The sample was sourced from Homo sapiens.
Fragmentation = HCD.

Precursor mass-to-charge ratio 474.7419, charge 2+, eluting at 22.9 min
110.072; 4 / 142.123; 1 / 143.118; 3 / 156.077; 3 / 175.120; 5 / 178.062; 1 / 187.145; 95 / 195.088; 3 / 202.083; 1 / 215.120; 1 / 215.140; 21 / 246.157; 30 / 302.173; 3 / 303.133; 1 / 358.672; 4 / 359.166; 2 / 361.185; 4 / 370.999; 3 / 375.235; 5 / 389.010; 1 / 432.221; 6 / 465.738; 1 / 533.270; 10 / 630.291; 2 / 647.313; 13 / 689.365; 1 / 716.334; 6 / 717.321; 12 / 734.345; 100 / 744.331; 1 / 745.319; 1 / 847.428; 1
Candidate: TLSNTADAR (0.99)
Modifications: none
Calculated monoisotopic mass: 947.4672 Da
Mass error: +2.1 ppm
Explained intensity: 92%
Backbone bonds with an ion: 8 of 8
From protein: Protein cordon-bleu (COBL, O75128)
Location: 1230-1238
Protein's organism: Homo sapiens
Precursor neutral mass: 947.469 Da
Residues whose order the peaks leave open: none
Annotated peaks:
m/z 175.120: y1
m/z 187.145: a2
m/z 202.083: int(SN)
m/z 215.140: b2
m/z 246.157: y2
m/z 302.173: b3
m/z 303.133: int(SNT)
m/z 358.672: y7-H2O++
m/z 359.166: y7-NH3++
m/z 361.185: y3
m/z 432.221: y4
m/z 465.738: precursor-H2O++
m/z 533.270: y5
m/z 630.291: y6-NH3
m/z 647.313: y6
m/z 716.334: y7-H2O
m/z 717.321: y7-NH3
m/z 734.345: y7
m/z 847.428: y8